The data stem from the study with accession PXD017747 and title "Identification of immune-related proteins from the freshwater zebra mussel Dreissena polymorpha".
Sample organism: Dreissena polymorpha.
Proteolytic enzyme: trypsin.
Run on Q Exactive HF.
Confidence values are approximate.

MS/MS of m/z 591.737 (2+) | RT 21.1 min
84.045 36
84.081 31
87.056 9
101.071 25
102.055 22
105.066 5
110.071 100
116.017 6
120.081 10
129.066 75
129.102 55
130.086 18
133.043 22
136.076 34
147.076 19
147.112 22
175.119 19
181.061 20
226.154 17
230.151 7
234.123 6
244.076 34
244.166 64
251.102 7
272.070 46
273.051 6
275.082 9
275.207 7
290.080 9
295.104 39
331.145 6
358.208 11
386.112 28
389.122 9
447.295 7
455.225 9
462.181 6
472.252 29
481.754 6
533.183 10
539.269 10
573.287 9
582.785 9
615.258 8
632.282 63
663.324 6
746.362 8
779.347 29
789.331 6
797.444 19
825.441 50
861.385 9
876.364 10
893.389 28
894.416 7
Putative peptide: EC[+57.0215]NFC[+57.0215]NNPK, almost certain
Modifications: carbamidomethylation on C2 and carbamidomethylation on C5; Formula: C47H71N15O17S2; Calculated monoisotopic mass: 1181.4594 Da; Bond coverage: 7 of 8; Protein match: S-(hydroxymethyl)glutathione dehydrogenase (DPMN_032745, A0A9D4M778); Residues: 101-109; Protein's organism: Dreissena polymorpha; Neutral mass: 1181.459 Da; Order not shown by the fragments: E1-C2
Marked peaks:
147.112,y1
244.166,y2
358.208,y3
472.252,y4
632.282,y5
779.347,y6
893.389,y7
290.080,b2
129.102,y1-H2O
130.086,y1-NH3
226.154,y2-H2O
455.225,y4-NH3
615.258,y5-NH3
876.364,y7-NH3
272.070,b2-H2O
386.112,b3-H2O
533.183,b4-H2O
102.055,a1
389.122,internal C[+57.0215]NN
84.045,E-H2O immonium
84.081,K-NH3 immonium
87.056,N immonium
120.081,F immonium
133.043,C(cam) immonium